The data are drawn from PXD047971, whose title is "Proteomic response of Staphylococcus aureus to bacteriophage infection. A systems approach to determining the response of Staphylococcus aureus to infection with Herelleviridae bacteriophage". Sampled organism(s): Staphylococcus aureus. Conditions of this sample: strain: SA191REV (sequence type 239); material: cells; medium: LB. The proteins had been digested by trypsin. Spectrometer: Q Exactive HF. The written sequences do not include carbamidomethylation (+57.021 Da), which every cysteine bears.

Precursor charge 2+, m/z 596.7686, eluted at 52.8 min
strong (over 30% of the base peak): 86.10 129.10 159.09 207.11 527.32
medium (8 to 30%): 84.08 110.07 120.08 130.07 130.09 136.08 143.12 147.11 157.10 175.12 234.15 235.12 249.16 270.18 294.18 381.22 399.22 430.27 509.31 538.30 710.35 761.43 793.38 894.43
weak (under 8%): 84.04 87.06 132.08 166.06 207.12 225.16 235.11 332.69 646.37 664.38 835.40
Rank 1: SFTM[+15.9949]GDYVTR (very likely, 90%)
PTMs: oxidation on M4; Calculated monoisotopic mass: 1191.5230 Da; Precursor error: -0.3 ppm; Share of listed intensity explained: 24%; Bonds covered: 4 of 9; Stretches of unproven order: S1-F2, T3-M4, G5-D6, Y7-T9
Ion assignments:
mz,ion
120.08,immonium F
136.08,immonium Y
175.12,y1
207.11,a2
235.11,b2
538.30,y4
710.35,y6
793.38,y7-CH4SO
894.43,y8-CH4SO
Probable co-eluting peptide: GVIYPHPPVSK, charge 2, m/z 597.34; its peaks: y1 147.11, b2 157.10, y2 234.15, b3 270.18, y4 430.27, y5 527.32, y6 664.38, y7 761.43